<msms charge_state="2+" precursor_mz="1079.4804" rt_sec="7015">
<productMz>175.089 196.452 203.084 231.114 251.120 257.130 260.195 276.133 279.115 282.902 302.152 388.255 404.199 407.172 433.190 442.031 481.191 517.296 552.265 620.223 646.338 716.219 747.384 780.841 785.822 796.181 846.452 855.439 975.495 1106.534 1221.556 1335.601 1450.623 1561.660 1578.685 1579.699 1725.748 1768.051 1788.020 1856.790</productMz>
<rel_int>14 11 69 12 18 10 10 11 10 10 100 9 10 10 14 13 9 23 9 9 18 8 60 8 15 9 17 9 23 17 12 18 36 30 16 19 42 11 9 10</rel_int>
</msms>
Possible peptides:
1) MAVMFQDNDMEVTEEQLK 99%
Precursor error: +1.6 ppm | Explained intensity: 82% | Cleavages seen: 15 of 17 | Neutral mass: 2156.946 Da | Residues whose order the peaks leave open: M1-A2, L17-K18
Peak identities: b(3) at 302.152, b(2) at 203.084, y(6) at 747.384, y(14) at 1725.748, y(12) at 1450.623, y(13)-NH3 at 1561.660, y(8) at 975.495, y(4) at 517.296, y(13) 13C at 1579.699, int(MF-CO) at 251.120, y(11) at 1335.601, y(5) at 646.338, y(9) at 1106.534, y(7) at 846.452, y(13) at 1578.685, b(4) at 433.190, a(2) at 175.089, int(VM) at 231.114, y(10) at 1221.556, int(FQ) at 276.133, y(2) at 260.195, y(15) at 1856.790, int(MF) at 279.115, int(MFQ) at 407.172, y(3) at 388.255, y(13)-H2O++ at 780.841

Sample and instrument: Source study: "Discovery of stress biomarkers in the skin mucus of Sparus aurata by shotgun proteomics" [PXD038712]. The biological material was derived from Sparus aurata. Sample conditions: material: skin mucus; treatment: hypoxia. The digest was prepared with trypsin. Source instrument: Q Exactive.